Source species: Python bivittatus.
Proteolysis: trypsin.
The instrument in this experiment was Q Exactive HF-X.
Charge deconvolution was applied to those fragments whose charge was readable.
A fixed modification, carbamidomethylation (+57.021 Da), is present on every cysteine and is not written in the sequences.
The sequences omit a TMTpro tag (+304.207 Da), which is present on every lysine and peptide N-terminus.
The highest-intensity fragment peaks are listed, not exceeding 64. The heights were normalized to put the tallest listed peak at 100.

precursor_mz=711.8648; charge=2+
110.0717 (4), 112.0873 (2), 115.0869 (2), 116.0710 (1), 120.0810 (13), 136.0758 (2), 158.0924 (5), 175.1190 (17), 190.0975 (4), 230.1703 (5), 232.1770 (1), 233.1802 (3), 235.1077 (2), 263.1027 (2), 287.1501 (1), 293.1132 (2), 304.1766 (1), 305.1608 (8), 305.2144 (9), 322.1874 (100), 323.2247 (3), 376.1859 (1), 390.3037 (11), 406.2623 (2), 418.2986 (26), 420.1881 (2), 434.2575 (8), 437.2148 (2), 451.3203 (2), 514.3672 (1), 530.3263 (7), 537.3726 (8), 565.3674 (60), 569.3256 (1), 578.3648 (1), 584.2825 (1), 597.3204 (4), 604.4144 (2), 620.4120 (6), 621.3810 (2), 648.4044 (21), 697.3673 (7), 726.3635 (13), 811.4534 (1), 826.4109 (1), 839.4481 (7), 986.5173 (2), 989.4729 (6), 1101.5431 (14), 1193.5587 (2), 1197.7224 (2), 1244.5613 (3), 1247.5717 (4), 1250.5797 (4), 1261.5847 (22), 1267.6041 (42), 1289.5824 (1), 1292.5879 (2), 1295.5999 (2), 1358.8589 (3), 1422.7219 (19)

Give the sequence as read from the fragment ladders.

The neutral mass calculated from the precursor m/z 711.8648 and charge 2+ is 1421.715 Da.

From the C-terminus, the y series, with water plus one proton (19.018) as its origin:
y1 175.1190: +156.1012 = R
y2 322.1874: +147.0684 = F
y3 437.2148: +115.0274 = D
y4 584.2825: +147.0677 = F
y5 697.3673: +113.0848 = L/I
y6 826.4109: +129.0436 = E
y7 989.4729: +163.0620 = Y
Intact peptide (MH+) less the final y ion: 433.25 = E with the terminal +304.21

The b-ion series, read from the N-terminus, with a start of 1.007 (one proton):
b1 434.2575: +433.2502 = E with the terminal +304.21
b2 597.3204: +163.0629 = Y
b3 726.3635: +129.0431 = E
b4 839.4481: +113.0846 = L/I
b5 986.5173: +147.0692 = F
b6 1101.5431: +115.0258 = D
MH+ less water exceeds the last b ion by 303.17, corresponding to a gap (could be F + R, in either order)

The peptide that matches is EYELFDFR, with a calculated mass of 1421.715 Da. These steps cannot tell L from I.

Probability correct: 99%
Explained peaks: 175.1190 is y1, 322.1874 is y2, 437.2148 is y3, 584.2825 is y4, 697.3673 is y5, 826.4109 is y6, 989.4729 is y7, 434.2575 is b1, 597.3204 is b2, 726.3635 is b3, 839.4481 is b4, 986.5173 is b5, 1101.5431 is b6, 158.0924 is y1-NH3, 304.1766 is y2-H2O, 305.1608 is y2-NH3, 420.1881 is y3-NH3, 406.2623 is a1, 569.3256 is a2, 811.4534 is a4, 1422.7219 is precursor, 235.1077 is internal FD-CO, 263.1027 is internal FD, 293.1132 is internal YE, 376.1859 is internal LFD, 112.0873 is Imm-R-NH3, 120.0810 is Imm-F, 136.0758 is Imm-Y, 305.2144 is intact tag